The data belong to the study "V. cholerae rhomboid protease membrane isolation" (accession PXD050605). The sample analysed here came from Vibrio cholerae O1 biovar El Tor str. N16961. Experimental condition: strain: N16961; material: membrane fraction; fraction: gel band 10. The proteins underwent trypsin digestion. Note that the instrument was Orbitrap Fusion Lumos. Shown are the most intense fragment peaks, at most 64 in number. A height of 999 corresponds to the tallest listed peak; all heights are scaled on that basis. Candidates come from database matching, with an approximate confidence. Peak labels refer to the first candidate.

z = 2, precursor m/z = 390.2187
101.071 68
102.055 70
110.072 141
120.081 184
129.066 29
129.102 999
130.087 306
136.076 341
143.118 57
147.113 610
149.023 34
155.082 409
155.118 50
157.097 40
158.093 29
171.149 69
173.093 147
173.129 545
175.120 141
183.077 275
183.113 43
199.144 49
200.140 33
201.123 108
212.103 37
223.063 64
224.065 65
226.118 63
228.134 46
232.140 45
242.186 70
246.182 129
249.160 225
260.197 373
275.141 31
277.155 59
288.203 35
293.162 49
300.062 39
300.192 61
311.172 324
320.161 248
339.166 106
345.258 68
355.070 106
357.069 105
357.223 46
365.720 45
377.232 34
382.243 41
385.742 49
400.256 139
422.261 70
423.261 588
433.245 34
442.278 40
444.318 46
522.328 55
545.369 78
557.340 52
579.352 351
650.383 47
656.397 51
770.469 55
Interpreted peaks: {"102.06": "a(1)", "129.10": "y(1)-H2O", "130.09": "y(1)-NH3", "136.08": "imm Y", "147.11": "y(1)", "173.09": "a(2)", "183.08": "b(2)-H2O", "228.13": "int. AGV", "242.19": "y(2)-H2O", "260.20": "y(2)", "320.16": "int. GVY", "339.17": "b(4)-H2O", "423.26": "y(3)", "433.25": "int. GVYL", "522.33": "y(4)", "579.35": "y(5)", "650.38": "y(6)"}
Rank 1: EAGVYLK
Probability correct: 99%
PTMs: none
Calculated mass: 778.4225 Da
Share of listed intensity explained: 52%
Taxon: Vibrio cholerae
Observed mass: 778.423 Da
Order not shown by the fragments: none